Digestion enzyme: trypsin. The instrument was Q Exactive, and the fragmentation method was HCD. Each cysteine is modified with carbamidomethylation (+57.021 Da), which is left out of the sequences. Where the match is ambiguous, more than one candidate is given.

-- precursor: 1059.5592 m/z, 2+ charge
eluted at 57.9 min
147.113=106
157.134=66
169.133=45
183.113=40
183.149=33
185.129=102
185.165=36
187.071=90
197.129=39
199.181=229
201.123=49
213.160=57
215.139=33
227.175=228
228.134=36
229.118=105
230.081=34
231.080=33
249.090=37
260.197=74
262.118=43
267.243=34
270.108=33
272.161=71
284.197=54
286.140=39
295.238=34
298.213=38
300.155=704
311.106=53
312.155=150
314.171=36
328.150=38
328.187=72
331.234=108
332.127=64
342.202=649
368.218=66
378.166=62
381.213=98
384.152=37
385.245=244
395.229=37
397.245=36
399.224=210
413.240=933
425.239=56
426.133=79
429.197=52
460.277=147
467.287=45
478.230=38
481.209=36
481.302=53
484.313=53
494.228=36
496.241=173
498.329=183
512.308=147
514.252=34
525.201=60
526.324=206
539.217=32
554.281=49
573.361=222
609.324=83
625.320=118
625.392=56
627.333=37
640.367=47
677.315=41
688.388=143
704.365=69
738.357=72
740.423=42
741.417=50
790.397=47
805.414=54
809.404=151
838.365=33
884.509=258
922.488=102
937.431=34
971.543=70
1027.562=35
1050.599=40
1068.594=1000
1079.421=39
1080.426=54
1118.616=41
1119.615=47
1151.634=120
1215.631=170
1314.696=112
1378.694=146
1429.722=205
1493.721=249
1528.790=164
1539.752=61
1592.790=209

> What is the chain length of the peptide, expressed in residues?
The peptide is 19 residues long.

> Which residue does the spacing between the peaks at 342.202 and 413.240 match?
gap=71.038; residue=alanine (A); residue mass=71.037

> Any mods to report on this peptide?
Yes. Present: oxidation on M9.

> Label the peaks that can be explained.
147.113  y1 +K
260.197  y2 +I
331.234  y3 +A
460.277  y4 +E
573.361  y5 +I
688.388  y6 +D
884.509  y8 +PV
971.543  y9 +S
1068.594  y10 +P
1215.631  y11 +M[Oxidation]
1378.694  y12 +Y
1493.721  y13 +D
1592.790  y14 +V
227.175  b2 +LL
342.202  b3 +D
413.240  b4 +A
526.324  b5 +I
625.392  b6 +V
740.423  b7 +D
1151.634  y11-CH4SO
1314.696  y12-CH4SO
1429.722  y13-CH4SO
738.357  y13-H2O++
1528.790  y14-CH4SO
395.229  b4-H2O
199.181  a2
385.245  a4
498.329  a5
1027.562  parent-CH4SO++
157.134  internal AI-CO
169.133  internal PV-CO
185.129  internal AI
185.165  internal IV-CO
187.071  internal DA
197.129  internal PV
201.123  internal LD-CO
213.160  internal IV
229.118  internal LD
284.197  internal AIV
300.155  internal LDA
311.106  internal YM[Oxidation]
312.155  internal PVD
314.171  internal IEA
328.187  internal IVD
332.127  internal M[Oxidation]PS
378.166  internal VDY
381.213  internal PSPV
399.224  internal DAIV
425.239  internal PVDI
426.133  internal DYM[Oxidation]
429.197  internal DIEA
496.241  internal PSPVD
525.201  internal VDYM[Oxidation]
554.281  internal PVDIE
609.324  internal PSPVDI
625.320  internal PVDIEA

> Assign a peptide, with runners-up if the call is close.
LLDAIVDYM[Oxidation]PSPVDIEAIK, 0.99

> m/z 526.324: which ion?
That peak, m/z 526.324, is b5: the first 5 residues (LLDAI), charge 1+.

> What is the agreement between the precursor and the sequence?
The calculated value is m/z 1059.5556, and the resulting error is +3.4 ppm.

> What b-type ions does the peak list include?
b2, b3, b4, b5, b6 and b7.

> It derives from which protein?
Elongation factor G (fusA, A3DIZ9, Acetivibrio thermocellus), residues 270 to 288.